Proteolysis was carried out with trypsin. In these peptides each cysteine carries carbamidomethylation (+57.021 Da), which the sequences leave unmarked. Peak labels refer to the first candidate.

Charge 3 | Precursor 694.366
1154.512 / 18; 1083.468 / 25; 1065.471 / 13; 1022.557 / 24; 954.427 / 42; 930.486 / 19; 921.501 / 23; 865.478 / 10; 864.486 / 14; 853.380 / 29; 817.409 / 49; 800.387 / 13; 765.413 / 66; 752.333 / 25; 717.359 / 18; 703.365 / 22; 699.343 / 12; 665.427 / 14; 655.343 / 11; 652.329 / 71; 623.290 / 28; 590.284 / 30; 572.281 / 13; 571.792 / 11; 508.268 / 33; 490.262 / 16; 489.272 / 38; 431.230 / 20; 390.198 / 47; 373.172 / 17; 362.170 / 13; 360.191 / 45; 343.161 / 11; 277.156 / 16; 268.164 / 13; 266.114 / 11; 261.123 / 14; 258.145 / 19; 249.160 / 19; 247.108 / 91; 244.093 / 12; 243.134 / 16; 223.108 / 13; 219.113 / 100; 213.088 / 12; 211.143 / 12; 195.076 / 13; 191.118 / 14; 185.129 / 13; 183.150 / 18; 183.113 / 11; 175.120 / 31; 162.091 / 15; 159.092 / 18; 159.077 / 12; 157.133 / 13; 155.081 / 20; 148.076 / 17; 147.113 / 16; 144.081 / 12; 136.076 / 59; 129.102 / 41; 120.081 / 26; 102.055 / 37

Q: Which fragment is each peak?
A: 147.113 [y1], 390.198 [y3], 489.272 [y4], 652.329 [y5], 765.413 [y6], 864.486 [y7], 921.501 [y8], 1022.557 [y9], 362.170 [b3], 590.284 [b5], 703.365 [b6], 817.409 [b7], 930.486 [b8], 129.102 [y1-18], 258.145 [y2-18], 373.172 [y3-17], 572.281 [b5-18], 800.387 [b7-17], 343.161 [int DLN], 490.262 [int LYVN], 102.055 [imm(E)], 136.076 [imm(Y)]

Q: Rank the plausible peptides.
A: TPYLDLNLETGVLYVNEK
P(correct): 0.99
Runners-up: -

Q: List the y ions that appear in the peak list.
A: y1, y3, y4, y5, y6, y7, y8 and y9.

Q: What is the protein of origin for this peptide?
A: MKIAA1400 protein (Pcdh10, Q80TE2, Mus musculus), residues 119 to 136 (not unique: other genes encoding it, 2).